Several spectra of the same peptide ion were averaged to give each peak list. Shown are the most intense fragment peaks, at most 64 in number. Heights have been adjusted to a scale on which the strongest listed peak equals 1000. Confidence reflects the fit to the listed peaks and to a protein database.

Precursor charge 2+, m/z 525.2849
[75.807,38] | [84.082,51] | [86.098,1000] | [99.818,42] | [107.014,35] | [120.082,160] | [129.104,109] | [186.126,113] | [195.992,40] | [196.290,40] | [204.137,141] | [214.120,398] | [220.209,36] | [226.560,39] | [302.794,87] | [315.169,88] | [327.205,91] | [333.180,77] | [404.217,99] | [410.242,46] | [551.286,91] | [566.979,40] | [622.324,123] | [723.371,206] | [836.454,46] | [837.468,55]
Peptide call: [Carbamyl]-GLLTAFAEGK
Confidence: almost certain, 99%
Molecular formula: C47H76N12O15
Calculated mass: 1048.5553 Da
Matched intensity: 86%
Order taken from the database: G1-L2, G9-K10
Labelled peaks:
84.082	K-NH3 immonium
86.098	L/I immonium
120.082	F immonium
129.104	y1-H2O+
186.126	a2+
204.137	y2+
214.120	b2+
315.169	y3-H2O+
327.205	b3+
333.180	y3+
404.217	y4+
410.242	b4-H2O+
551.286	y5+
622.324	y6+
723.371	y7+
836.454	y8+

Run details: The biological material was derived from Escherichia coli. Note that fragmentation was by HCD.